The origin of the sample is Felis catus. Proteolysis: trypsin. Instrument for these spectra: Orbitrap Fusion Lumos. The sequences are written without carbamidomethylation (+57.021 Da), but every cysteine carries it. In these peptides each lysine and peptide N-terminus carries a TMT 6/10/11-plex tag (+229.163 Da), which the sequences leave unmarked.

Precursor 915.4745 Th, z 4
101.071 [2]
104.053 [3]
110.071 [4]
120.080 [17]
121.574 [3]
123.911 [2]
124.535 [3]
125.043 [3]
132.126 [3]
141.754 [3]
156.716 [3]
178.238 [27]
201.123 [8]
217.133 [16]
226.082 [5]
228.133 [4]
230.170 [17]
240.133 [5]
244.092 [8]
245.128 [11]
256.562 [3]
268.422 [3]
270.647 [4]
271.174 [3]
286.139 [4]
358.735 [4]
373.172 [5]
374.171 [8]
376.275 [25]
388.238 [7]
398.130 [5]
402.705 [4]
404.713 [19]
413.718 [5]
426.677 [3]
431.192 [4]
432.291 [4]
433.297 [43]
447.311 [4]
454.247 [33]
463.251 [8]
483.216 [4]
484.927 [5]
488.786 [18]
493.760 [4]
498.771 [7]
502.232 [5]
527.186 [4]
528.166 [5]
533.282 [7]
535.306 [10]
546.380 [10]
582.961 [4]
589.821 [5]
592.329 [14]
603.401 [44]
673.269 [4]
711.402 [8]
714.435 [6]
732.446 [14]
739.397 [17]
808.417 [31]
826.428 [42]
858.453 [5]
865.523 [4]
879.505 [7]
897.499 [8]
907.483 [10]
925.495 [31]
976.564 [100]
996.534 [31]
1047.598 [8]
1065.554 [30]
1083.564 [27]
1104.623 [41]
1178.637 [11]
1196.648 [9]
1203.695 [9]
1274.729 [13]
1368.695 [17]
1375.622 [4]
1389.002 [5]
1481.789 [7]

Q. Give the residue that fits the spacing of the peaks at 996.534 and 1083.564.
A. The difference is 87.030, which corresponds to serine (S), residue mass 87.032.

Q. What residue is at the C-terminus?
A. K = lysine.

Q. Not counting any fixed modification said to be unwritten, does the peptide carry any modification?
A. None.

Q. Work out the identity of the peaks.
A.
y1 +K 376.275
y2 +G 433.297
y3 +L 546.380
y4 +G 603.401
y5 +E 732.446
y6 +F 879.505
y7 +P 976.564
y7++ 488.786
y8 +A 1047.598
y9 +G 1104.623
y10 +V 1203.695
y11 +A 1274.729
b2 +SA 388.238
b3 +F 535.306
b4 +G 592.329
b5 +F 739.397
b6 +S 826.428
b7 +V 925.495
b8 +A 996.534
b9 +S 1083.564
b10 +I 1196.648
b12 +GD 1368.695
b13 +I 1481.789
y5-H2O 714.435
b6-H2O 808.417
b7-H2O 907.483
b9-H2O 1065.554
b10-H2O 1178.637
a5 711.402
a7 897.499
internal SI 201.123
internal PF-CO 217.133
internal IN 228.133
internal QD 244.092
internal PF 245.128
internal IGD 286.139
internal SIGD 373.172
internal PFE 374.171
internal PFEG 431.192
Q immonium 101.071
F immonium 120.080
whole tag 230.170

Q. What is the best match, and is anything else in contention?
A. SAFGFSVASIGDINQDGFQDVAVGAPFEGLGK
Conf.: 0.99
Runners-up: none found